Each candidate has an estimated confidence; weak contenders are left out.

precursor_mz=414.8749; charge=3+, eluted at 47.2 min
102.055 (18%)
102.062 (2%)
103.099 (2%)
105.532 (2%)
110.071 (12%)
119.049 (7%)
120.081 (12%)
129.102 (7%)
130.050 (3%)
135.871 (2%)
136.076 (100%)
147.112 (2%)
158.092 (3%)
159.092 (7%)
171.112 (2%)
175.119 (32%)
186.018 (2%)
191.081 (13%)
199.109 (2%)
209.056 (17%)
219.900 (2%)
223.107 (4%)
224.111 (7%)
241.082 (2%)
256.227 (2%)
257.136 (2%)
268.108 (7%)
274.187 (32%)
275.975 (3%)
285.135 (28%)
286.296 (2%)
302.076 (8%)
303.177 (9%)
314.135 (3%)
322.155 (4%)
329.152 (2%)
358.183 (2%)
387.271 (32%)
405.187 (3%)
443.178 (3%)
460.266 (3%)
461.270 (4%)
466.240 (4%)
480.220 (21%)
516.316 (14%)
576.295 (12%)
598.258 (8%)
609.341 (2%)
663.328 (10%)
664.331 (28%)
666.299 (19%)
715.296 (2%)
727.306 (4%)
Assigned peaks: y3 387.27, y2 274.19, y1 175.12, b2 285.14, imm E 102.06, y4 516.32, imm F 120.08, imm H 110.07, b5 598.26, b6 727.31, int. PTDE 443.18, y1-NH3 158.09, int. PTD 314.14, a2 257.14
Rank 1: FHPTDEELVR (confidence 99%)
Modified residues: none
Molecular formula: C55H83N15O18
Calculated monoisotopic mass: 1241.6041 Da
Precursor error: -0.9 ppm
Bonds covered: 6 of 9
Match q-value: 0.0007
Residues the ladder does not order: F1-H2, P3-D5

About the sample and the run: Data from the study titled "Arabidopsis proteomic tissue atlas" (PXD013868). The biological material was derived from Arabidopsis thaliana. The enzyme used for digestion was trypsin. Fragment spectra were generated by HCD and measured on Q Exactive HF.